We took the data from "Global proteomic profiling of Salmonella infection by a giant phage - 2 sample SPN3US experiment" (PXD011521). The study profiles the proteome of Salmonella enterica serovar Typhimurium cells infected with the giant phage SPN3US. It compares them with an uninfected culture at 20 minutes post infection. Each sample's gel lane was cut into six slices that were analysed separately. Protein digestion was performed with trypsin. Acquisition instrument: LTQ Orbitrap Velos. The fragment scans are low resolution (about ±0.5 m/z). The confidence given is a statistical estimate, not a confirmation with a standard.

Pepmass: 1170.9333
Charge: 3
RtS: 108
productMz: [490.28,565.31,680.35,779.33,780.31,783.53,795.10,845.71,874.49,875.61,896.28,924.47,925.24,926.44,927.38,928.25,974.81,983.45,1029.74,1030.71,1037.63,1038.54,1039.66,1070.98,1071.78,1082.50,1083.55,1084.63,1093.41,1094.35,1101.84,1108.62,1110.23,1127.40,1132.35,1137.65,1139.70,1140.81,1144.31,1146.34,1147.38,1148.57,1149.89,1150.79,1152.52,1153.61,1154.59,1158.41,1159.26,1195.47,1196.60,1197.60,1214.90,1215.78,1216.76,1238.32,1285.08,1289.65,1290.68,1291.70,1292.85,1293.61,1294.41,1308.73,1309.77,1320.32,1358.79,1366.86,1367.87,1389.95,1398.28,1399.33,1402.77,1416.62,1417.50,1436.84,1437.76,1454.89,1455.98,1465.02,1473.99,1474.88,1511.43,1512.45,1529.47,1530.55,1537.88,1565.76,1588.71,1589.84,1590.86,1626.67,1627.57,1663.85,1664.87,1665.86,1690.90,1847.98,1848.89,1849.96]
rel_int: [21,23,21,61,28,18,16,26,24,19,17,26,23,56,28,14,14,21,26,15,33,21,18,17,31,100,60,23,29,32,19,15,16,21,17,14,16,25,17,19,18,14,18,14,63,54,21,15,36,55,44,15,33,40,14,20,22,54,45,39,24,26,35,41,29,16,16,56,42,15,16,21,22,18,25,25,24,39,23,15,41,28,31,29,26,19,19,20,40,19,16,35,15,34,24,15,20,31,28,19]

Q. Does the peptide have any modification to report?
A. No, nothing to report.

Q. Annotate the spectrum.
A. 490.28 [y4] | 565.31 [b5] | 680.35 [b6] | 779.33 [b7] | 780.31 [b7 isotope] | 795.10 [y14++] | 874.49 [y8] | 924.47 [y17++] | 926.44 [b8] | 927.38 [b8 isotope] | 983.45 [b9] | 1037.63 [y9] | 1038.54 [y9 isotope] | 1082.50 [b10] | 1083.55 [b10 isotope] | 1152.52 [y10] | 1153.61 [y10 isotope] | 1195.47 [b11] | 1196.60 [b11 isotope] | 1214.90 [y22++] | 1289.65 [y11] | 1290.68 [y11 isotope] | 1308.73 [b12] | 1309.77 [b12 isotope] | 1366.86 [y25++] | 1398.28 [b26++] | 1402.77 [y12] | 1436.84 [b13] | 1437.76 [b13 isotope] | 1454.89 [b27++] | 1473.99 [y27++] | 1511.43 [b28++] | 1537.88 [y28++] | 1588.71 [y14] | 1589.84 [y14 isotope] | 1626.67 [b30++] | 1663.85 [b15 or y30++] | 1847.98 [y17] | 1848.89 [y17 isotope]

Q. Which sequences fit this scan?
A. ALDHQDVFGVLLQQVGTTGEIHDYSALITELK, probability 0.99

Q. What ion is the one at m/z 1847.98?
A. The ion observed at m/z 1847.98 is y17. It represents the last 17 residues (GTTGEIHDYSALITELK), charge 1+.